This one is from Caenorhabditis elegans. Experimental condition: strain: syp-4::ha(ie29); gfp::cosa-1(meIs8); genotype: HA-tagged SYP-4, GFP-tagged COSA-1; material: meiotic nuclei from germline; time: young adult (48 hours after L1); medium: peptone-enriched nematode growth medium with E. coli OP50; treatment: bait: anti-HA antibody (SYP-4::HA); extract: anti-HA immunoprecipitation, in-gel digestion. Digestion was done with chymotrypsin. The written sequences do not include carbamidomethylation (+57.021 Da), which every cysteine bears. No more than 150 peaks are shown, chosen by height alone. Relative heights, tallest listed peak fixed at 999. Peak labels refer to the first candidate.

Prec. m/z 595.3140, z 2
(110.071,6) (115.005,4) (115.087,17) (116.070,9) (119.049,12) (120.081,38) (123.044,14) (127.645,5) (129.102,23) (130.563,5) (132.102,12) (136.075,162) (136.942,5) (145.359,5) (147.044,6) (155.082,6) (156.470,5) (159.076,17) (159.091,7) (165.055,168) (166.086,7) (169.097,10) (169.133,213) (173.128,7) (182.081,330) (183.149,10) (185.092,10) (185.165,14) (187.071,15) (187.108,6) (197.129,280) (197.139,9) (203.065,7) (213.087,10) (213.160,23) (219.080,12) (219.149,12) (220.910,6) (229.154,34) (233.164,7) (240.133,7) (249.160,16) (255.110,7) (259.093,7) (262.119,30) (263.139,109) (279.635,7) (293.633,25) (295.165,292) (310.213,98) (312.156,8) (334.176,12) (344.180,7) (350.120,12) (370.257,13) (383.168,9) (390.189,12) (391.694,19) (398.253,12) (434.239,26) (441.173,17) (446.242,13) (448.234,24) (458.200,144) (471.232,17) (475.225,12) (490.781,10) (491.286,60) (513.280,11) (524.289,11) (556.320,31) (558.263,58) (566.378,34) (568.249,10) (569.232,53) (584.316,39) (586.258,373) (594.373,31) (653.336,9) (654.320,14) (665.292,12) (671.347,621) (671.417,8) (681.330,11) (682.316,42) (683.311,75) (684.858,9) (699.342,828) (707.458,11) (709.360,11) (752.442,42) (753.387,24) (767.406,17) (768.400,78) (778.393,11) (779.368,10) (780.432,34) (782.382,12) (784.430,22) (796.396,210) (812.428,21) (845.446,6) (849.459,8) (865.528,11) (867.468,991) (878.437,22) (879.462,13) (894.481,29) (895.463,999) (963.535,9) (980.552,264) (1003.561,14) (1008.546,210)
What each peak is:
| m/z | ion |
|---|---|
| 895.463 | b8+ |
| 867.468 | a8+ |
| 699.342 | b6+ |
| 671.347 | a6+ |
| 586.258 | b5+ |
| 182.081 | y1+ |
| 295.165 | y2+ |
| 197.129 | PV internal |
| 980.552 | a9+ |
| 169.133 | PV-CO internal |
| 796.396 | b7+ |
| 1008.546 | b9+ |
| 136.075 | Y immonium |
| 458.200 | b4+ |
| 310.213 | IPV internal |
| 768.400 | a7+ |
| 491.286 | y4+ |
| 558.263 | a5+ |
| 569.232 | b5-NH3+ |
| 682.316 | b6-NH3+ |
| 293.633 | b5++ |
| 448.234 | b8++ |
| 213.160 | VL internal |
| 878.437 | b8-NH3+ |
| 441.173 | b4-NH3+ |
| 159.076 | a2+ |
| 471.232 | ADRQ internal |
| 187.071 | b2+ |
| 1003.561 | y8+ |
| 185.165 | VL-CO internal |
| 390.189 | b7-NH3++ |
| 398.253 | RQI internal |
| 681.330 | b6-H2O+ |
| 513.280 | DRQI internal |
| 779.368 | b7-NH3+ |
| 568.249 | b5-H2O+ |
Proposed sequence: DADRQIPVLY
Confidence: high, 99%
Other candidates: none in contention
Mods: none
Precursor error: -0.4 ppm
Bond coverage: 7 of 9